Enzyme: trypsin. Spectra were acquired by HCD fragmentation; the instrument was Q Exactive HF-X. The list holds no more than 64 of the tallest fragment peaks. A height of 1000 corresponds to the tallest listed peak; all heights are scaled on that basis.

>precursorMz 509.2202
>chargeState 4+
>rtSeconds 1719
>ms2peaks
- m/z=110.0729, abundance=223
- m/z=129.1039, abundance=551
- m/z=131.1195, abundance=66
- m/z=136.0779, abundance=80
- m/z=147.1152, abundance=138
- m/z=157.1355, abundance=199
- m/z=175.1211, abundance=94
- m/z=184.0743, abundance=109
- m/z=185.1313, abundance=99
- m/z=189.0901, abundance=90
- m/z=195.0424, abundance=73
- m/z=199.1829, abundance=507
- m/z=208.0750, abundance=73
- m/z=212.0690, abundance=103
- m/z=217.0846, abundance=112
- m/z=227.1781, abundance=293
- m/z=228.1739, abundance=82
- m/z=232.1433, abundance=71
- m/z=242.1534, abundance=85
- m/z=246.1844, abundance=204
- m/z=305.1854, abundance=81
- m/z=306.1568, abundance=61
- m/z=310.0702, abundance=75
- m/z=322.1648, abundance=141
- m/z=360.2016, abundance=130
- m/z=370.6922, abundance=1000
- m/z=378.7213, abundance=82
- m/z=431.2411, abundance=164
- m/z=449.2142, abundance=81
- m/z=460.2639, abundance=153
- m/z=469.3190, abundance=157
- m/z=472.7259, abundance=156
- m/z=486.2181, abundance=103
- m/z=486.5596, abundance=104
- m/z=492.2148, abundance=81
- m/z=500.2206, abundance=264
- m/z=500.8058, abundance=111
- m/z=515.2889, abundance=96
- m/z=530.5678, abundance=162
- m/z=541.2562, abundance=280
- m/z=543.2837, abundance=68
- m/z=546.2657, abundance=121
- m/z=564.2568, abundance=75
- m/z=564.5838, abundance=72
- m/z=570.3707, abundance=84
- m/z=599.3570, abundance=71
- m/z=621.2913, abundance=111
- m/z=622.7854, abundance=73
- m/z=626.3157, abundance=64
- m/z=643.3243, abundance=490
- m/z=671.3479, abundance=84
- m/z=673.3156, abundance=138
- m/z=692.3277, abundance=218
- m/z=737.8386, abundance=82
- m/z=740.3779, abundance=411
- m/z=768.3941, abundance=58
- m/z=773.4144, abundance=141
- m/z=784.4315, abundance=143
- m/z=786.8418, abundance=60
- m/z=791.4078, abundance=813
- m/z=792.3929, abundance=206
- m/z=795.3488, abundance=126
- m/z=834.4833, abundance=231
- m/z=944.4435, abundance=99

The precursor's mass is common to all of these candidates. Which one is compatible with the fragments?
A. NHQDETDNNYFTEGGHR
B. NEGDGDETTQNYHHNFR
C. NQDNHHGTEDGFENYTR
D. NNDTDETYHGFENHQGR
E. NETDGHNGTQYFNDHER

(D)
Matched b and y ions stand at 1 for A, 1 for B, 1 for C, 13 for D and 1 for E.

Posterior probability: 0.99
Ions assigned:
ion	m/z
y9++	541.2562
H immonium	110.0729
y13+++	530.5678
y8++	472.7259
y11++	673.3156
y3+	360.2016
y13++	795.3488
b2-NH3+	212.0690
y8+	944.4435
y1+	175.1211
y12++	737.8386
y11+++	449.2142
Y immonium	136.0779
y14+++	564.2568
y10++	622.7854
y2+	232.1433
y5++	306.1568
y13-NH3++	786.8418